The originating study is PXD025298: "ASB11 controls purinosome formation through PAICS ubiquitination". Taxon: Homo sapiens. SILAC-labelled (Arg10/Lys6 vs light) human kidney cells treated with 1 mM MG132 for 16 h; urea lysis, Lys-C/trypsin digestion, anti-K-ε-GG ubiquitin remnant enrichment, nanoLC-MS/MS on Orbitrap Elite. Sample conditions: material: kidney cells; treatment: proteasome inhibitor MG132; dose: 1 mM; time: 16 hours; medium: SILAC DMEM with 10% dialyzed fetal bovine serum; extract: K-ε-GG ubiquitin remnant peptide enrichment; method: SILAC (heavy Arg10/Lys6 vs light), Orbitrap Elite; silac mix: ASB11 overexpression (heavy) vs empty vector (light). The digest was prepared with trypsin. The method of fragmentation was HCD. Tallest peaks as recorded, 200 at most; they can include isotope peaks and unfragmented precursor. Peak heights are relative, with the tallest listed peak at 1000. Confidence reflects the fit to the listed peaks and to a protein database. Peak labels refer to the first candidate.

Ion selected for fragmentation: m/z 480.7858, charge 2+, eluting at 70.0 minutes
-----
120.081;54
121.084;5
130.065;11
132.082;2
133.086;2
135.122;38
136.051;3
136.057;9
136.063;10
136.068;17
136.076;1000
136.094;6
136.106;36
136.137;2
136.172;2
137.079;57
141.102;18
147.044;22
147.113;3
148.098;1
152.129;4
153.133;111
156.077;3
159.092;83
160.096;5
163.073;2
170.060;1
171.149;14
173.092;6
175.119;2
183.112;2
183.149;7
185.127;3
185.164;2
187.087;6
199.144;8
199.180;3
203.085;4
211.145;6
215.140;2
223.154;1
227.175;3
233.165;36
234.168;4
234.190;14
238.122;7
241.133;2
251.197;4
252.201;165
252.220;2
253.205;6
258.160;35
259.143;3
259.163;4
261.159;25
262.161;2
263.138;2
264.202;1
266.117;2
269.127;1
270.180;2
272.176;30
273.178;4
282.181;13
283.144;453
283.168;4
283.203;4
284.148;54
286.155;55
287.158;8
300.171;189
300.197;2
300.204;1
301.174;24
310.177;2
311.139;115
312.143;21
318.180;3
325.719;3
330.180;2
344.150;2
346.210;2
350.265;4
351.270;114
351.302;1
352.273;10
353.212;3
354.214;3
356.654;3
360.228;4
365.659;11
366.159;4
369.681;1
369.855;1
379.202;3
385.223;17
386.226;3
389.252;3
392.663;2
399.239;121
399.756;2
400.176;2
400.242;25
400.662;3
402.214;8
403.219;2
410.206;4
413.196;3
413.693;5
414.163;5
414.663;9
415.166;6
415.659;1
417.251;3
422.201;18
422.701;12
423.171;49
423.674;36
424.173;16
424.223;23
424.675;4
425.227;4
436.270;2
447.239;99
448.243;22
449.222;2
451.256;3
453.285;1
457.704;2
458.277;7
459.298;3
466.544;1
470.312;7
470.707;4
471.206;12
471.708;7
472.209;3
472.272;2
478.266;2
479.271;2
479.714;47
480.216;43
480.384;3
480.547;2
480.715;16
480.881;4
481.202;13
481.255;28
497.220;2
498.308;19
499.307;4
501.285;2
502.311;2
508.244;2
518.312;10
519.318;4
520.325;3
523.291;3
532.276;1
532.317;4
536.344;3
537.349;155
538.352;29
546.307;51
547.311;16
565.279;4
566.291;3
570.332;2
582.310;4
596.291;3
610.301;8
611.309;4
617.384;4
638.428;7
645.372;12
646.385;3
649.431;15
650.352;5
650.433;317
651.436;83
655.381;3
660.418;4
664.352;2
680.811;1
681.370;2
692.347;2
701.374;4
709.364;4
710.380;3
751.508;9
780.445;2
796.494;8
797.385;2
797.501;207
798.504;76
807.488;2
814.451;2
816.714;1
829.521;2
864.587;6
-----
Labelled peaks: immonium F 120.081 | immonium F 13C 121.084 | y1-H2O 135.122 | immonium Y 136.076 | y1-NH3 136.106 | y1 153.133 | immonium W 159.092 | immonium W 13C 160.096 | VV-CO internal 171.149 | VV internal 199.144 | FL-CO internal 233.165 | FL-CO internal 13C 234.168 | y2-H2O 234.190 | y2 252.201 | y2 13C 253.205 | WV-CO internal 258.160 | WV-CO internal 13C 259.163 | FL internal 261.159 | FL internal 13C 262.161 | LW-CO internal 272.176 | LW-CO internal 13C 273.178 | a2 283.144 | a2 13C 284.148 | WV internal 286.155 | WV internal 13C 287.158 | LW internal 300.171 | LW internal 13C 301.174 | b2 311.139 | b2 13C 312.143 | y5(2+) 325.719 | y3 351.270 | y3 13C 352.273 | WVV internal 385.223 | WVV internal 13C 386.226 | LWV internal 399.239 | LWV internal 13C 400.242 | b3 424.223 | b3 13C 425.227 | FLW internal 447.239 | FLW internal 13C 448.243 | precursor-NH3(2+) 472.272 | LWVV internal 498.308 | LWVV internal 13C 499.307 | y4 537.349 | y4 13C 538.352 | FLWV internal 546.307 | FLWV internal 13C 547.311 | a4 582.310 | b4 610.301 | b4 13C 611.309 | y5 650.433 | y5 13C 651.436 | a5 681.370 | b5 709.364 | y6 797.501 | y6 13C 798.504
Plausible peptides: {"YFLWVVK[Label:13C(6)]": "99%"}
PTMs: a heavy SILAC label on K7
Monoisotopic mass: 959.5576 Da
Error: -0.6 ppm
Share of listed intensity explained: 82%
Cleavages seen: 6 of 6
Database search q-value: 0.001
Residues the ladder does not order: none